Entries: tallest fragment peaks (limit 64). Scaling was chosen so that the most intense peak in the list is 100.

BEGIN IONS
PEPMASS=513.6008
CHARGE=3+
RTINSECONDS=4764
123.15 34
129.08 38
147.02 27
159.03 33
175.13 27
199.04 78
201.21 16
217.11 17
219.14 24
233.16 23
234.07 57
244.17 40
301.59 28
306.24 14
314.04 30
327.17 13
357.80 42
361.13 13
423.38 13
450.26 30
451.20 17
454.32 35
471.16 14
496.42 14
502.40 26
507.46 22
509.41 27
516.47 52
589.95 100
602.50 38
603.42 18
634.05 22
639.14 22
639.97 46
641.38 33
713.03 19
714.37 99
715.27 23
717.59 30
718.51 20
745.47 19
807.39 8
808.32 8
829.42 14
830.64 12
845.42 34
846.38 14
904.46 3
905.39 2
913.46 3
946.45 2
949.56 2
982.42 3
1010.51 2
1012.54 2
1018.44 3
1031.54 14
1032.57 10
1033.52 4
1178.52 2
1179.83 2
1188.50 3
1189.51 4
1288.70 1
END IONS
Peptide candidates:
  NFVFWQDIRWK (99%)
Calculated monoisotopic mass: 1537.7830 Da | Error: -1.6 ppm | Matched intensity: 39% | Bonds covered: 7 of 10 | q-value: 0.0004 | Protein: Oxysterol-binding protein-related protein 6 (Osbpl6, Q8BXR9) | Residues: 712-722 | Species: Mus musculus | Order not shown by the fragments: F2-V3, I8-W10
Identified fragments: {"y1": 147.02, "y4": 602.50, "y5": 717.59, "y6": 845.42, "y6^2": 423.38, "y7": 1031.54, "y7^2": 516.47, "y8": 1178.52, "y8^2": 589.95, "y10^2": 713.03, "b3": 361.13, "y1-18": 129.08, "b2-18": 244.17, "b9-18": 1188.50, "b9-17": 1189.51, "a2": 234.07, "W immonium": 159.03, "y4 isotope": 603.42, "y6 isotope": 846.38, "y7 isotope": 1032.57}

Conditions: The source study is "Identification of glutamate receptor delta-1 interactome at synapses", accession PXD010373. Species sampled: Mus musculus. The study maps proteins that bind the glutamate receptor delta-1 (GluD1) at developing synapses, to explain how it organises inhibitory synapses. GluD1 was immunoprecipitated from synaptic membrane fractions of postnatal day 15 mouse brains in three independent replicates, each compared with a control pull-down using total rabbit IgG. Conditions of this sample: strain: Swiss; material: brain synaptic membrane fraction; time: postnatal day 15; extract: immunoprecipitation, on-bead tryptic digest. Proteolysis was carried out with trypsin. Tandem mass spectra were obtained on Orbitrap Fusion Lumos by means of HCD fragmentation. Expect fragment mass errors of up to 0.5 m/z.